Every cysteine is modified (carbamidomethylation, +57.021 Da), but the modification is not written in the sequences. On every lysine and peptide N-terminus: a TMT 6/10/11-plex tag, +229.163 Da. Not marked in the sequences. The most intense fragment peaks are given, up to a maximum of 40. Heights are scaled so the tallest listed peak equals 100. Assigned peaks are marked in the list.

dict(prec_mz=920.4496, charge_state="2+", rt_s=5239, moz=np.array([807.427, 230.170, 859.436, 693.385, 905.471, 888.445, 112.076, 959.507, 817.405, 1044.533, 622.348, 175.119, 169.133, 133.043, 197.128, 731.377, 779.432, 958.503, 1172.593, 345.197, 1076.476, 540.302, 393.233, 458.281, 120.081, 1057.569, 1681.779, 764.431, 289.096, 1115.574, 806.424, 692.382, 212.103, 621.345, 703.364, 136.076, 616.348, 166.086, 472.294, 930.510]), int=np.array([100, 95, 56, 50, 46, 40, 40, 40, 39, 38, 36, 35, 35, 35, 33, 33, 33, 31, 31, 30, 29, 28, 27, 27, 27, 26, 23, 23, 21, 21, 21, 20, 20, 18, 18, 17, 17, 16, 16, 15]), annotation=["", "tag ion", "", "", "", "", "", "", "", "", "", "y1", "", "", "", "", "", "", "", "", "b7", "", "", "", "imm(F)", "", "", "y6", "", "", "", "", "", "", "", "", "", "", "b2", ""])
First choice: IEENMDDVFETLR
How sure: highly likely
Other contenders: none found
Error: -4.2 ppm
Share of listed intensity explained: 17%
Bonds covered: 3 of 12
Species: Drosophila melanogaster
Precursor neutral mass: 1838.885 Da
Stretches of unproven order: I1-E2, E3-D7, V8-L12

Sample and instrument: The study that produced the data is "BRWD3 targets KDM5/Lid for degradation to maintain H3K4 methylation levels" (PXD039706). The sample analysed here came from Drosophila melanogaster. 18-24 h embryos lysed in NP40 buffer; anti-HA magnetic bead IP; methanol/chloroform precipitation, trypsin digestion, TMT10plex labelling, pooled; MudPIT (C18/SCX) nanoLC-MS/MS with data-dependent HCD on Orbitrap. The sample: material: embryos; time: 18-24 h after egg laying; extract: anti-HA immunoprecipitation; mixed conditions: BRWD3-HA IP and Oregon-R control IP, 3 replicates each. The sample was digested using trypsin. Acquisition details: instrument Orbitrap Fusion, fragmentation HCD.